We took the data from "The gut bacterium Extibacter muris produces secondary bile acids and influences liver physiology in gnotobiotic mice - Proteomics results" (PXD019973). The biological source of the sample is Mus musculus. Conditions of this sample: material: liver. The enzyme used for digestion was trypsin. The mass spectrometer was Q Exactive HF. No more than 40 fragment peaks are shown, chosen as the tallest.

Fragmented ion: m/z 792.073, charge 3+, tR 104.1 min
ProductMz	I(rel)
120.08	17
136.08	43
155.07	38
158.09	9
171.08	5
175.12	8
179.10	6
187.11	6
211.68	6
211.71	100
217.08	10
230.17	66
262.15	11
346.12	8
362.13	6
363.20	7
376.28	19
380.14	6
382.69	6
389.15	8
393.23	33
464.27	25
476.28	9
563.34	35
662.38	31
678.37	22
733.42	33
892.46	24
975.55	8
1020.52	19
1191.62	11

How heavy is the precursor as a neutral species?
The value is 2373.197 Da, the product of (m/z − 1.00728) and 3.

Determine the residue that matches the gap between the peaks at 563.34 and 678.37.
The spacing comes out at 115.03. That corresponds to aspartate (D), residue mass 115.03.

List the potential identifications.
* (tmt)-YAVDDVQYTDEIASVLTSR | 99%

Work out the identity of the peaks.
immonium Y 136.08
y1-NH3 158.09
y1 175.12
internal-SV 187.11
internal-TD 217.08
whole tag 230.17
y2 262.15
internal-TDE 346.12
internal-YTD-H2O 362.13
y3 363.20
internal-YTD 380.14
b1 393.23
b2 464.27
y4 476.28
b3 563.34
y6 662.38
b4 678.37
y7 733.42
b6 892.46
y9 975.55
b7 1020.52
y11 1191.62

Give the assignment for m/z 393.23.
Peak at m/z 393.23, assigned b1: the first residue (Y), charge 1+.

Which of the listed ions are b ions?
b1, b2, b3, b4, b6 and b7.